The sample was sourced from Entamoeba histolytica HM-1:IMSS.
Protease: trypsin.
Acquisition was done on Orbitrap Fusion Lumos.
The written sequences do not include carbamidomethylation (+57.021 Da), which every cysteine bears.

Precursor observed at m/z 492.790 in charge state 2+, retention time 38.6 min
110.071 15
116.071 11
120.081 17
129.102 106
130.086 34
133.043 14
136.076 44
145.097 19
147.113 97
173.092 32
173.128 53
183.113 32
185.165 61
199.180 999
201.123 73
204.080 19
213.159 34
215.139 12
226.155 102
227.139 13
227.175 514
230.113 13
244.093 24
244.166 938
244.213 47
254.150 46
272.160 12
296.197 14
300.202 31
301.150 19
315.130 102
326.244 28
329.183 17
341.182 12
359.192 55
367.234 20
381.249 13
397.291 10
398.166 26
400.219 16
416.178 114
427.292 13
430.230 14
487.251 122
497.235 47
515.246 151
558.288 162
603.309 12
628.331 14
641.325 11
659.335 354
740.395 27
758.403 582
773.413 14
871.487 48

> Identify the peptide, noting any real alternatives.
LIVTAGADPK 0.99

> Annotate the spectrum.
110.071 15 ?
116.071 11 ?
120.081 17 ?
129.102 106 y1-H2O
130.086 34 y1-NH3
133.043 14 ?
136.076 44 ?
145.097 19 internal TA-CO
147.113 97 y1
173.092 32 internal TA
173.128 53 internal VT-CO
183.113 32 internal VT-H2O
185.165 61 internal IV-CO
199.180 999 a2
201.123 73 internal VT
204.080 19 ?
213.159 34 internal IV
215.139 12 ?
226.155 102 y2-H2O
227.139 13 y2-NH3
227.175 514 b2
230.113 13 internal TAG
244.093 24 internal GAD
244.166 938 y2
244.213 47 ?
254.150 46 internal VTA-H2O
272.160 12 internal VTA
296.197 14 ?
300.202 31 ?
301.150 19 internal TAGA
315.130 102 internal AGAD
326.244 28 b3
329.183 17 internal VTAG
341.182 12 y3-H2O
359.192 55 y3
367.234 20 ?
381.249 13 ?
397.291 10 ?
398.166 26 ?
400.219 16 ?
416.178 114 ?
427.292 13 b4
430.230 14 y4
487.251 122 y5
497.235 47 ?
515.246 151 ?
558.288 162 y6
603.309 12 ?
628.331 14 ?
641.325 11 y7-H2O
659.335 354 y7
740.395 27 y8-H2O
758.403 582 y8
773.413 14 ?
871.487 48 y9

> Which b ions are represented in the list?
b2, b3 and b4.

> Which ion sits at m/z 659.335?
The signal at m/z 659.335 is annotated y7: the last 7 residues (TAGADPK), charge 1+.

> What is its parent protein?
Malic enzyme, putative (EHI_044970, A0A8U0WNY6), residues 237 to 246 (not unique: other genes encoding it, 1).

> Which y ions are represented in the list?
y1, y2, y3, y4, y5, y6, y7, y8 and y9.